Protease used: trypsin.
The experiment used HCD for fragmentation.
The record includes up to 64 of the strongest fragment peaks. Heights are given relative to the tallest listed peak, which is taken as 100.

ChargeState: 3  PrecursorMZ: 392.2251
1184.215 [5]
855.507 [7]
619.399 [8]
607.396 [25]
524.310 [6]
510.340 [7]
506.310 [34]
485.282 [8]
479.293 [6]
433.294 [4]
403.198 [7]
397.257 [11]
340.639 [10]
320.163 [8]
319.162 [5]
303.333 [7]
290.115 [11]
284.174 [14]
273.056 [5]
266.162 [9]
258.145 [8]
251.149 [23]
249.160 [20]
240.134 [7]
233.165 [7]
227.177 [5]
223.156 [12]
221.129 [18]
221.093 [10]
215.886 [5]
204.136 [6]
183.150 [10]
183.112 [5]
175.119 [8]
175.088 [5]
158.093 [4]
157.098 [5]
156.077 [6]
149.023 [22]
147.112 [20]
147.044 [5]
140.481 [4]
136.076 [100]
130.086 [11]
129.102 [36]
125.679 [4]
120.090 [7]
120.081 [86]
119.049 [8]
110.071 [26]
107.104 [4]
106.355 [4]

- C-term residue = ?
  The residue is lysine (K).

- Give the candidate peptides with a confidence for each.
  #1 YGVTFPILHK (99%)

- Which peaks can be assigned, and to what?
    147.112 y1
  284.174 y2
  397.257 y3
  510.340 y4
  607.396 y5
  855.507 y7
  506.310 y9++
  221.093 b2
  320.163 b3
  129.102 y1-H2O
  130.086 y1-NH3
  266.162 y2-H2O
  403.198 b4-H2O
  157.098 internal GV
  223.156 internal LH-CO
  227.177 internal IL
  240.134 internal GVT-H2O
  251.149 internal LH
  258.145 internal GVT
  110.071 immonium H
  120.081 immonium F
  136.076 immonium Y

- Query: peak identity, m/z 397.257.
  m/z 397.257 represents y3, namely the last 3 residues (LHK), charge 1+.